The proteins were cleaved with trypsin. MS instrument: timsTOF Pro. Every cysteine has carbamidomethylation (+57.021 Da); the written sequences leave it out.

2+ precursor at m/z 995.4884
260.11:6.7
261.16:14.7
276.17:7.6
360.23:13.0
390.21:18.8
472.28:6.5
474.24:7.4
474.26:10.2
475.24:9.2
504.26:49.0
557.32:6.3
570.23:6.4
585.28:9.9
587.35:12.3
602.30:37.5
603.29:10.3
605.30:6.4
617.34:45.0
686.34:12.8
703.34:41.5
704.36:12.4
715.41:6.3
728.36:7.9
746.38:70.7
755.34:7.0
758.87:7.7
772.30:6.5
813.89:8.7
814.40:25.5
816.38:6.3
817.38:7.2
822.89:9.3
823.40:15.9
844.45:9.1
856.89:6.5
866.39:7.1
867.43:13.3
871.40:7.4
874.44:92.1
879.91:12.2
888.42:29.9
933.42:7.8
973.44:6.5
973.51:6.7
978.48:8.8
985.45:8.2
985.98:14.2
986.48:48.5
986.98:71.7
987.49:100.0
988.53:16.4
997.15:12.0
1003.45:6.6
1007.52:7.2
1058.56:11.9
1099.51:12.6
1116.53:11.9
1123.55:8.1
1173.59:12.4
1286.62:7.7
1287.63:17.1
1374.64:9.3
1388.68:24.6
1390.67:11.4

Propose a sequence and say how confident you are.
TLMQQTNDALQELNNTR
Certainty: 99%
Also possible: nothing close

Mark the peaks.
260.11 (internal MQ), 276.17 (y2), 390.21 (y3), 474.24 (b4), 504.26 (y4), 602.30 (b5), 617.34 (y5), 703.34 (b6), 728.36 (y6-H2O), 746.38 (y6), 758.87 (y13++), 813.89 (y14-H2O++), 814.40 (y14-NH3++), 817.38 (b7), 822.89 (y14++), 823.40 (y14++ iso1), 874.44 (y7), 879.91 (y15-NH3++), 888.42 (y15++), 985.45 (b9-H2O), 986.48 (precursor-H2O++), 986.98 (precursor-NH3++), 987.49 (precursor-NH3++ iso1), 1003.45 (b9), 1058.56 (y9), 1099.51 (b10-NH3), 1116.53 (b10), 1173.59 (y10), 1287.63 (y11), 1388.68 (y12)